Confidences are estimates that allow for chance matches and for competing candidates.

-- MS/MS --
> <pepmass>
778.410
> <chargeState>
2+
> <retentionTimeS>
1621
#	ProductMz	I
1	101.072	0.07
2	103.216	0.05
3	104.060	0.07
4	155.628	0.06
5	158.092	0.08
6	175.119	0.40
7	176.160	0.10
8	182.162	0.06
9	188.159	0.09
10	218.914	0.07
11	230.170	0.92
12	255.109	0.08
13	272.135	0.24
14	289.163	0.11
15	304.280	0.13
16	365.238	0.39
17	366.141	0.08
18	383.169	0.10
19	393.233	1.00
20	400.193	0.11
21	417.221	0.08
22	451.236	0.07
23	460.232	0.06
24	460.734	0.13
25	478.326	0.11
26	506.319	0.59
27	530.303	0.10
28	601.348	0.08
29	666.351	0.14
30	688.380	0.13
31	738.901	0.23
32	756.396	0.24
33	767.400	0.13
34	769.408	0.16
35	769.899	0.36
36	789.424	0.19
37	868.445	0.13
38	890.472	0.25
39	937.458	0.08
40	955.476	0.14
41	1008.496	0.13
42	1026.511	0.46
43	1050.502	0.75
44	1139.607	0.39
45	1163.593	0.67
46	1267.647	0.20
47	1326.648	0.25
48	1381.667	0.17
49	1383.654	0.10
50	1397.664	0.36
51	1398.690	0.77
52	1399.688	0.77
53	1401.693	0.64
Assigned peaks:
imm(Q): 101.07
y1-NH3+: 158.09
y1+: 175.12
cleaved tag: 230.17
y2-NH3+: 272.14
y2+: 289.16
a1+: 365.24
b1+: 393.23
y3-NH3+: 400.19
y3+: 417.22
a2+: 478.33
b2+: 506.32
y4+: 530.30
y5+: 601.35
b3+: 666.35
y6+: 688.38
b4+: 767.40
prec-H2O++: 769.41
prec-NH3++: 769.90
y7+: 789.42
b5+: 868.45
y8+: 890.47
b6-H2O+: 937.46
b6+: 955.48
b7-H2O+: 1008.50
b7+: 1026.51
y9+: 1050.50
b8+: 1139.61
y10+: 1163.59
b9+: 1267.65
Match: (tmt)-YIC(cam)TTSAIQNR
Certainty: almost certain, 99%
Modified residues: a TMT 6/10/11-plex tag on the N-terminus and carbamidomethylation on C3; Molecular formula: C63[13C]4H111N18[15N]O21S; Monoisotopic mass: 1554.8027 Da; Bond coverage: 10 of 10; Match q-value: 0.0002; Order taken from the database: none

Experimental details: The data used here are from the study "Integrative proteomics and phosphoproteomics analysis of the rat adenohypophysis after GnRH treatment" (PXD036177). In terms of species, the sample is from Rattus norvegicus. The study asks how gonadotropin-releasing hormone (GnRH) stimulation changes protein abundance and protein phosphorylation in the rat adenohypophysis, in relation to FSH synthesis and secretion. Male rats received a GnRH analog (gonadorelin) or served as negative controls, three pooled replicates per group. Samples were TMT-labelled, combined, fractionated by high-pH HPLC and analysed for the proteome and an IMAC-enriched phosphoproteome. Sample details: material: adenohypophysis; multiplexed conditions: negative control and GnRH (gonadorelin) treated. Peptides were generated by digestion with trypsin. MS instrument: Q Exactive HF | fragmentation: HCD.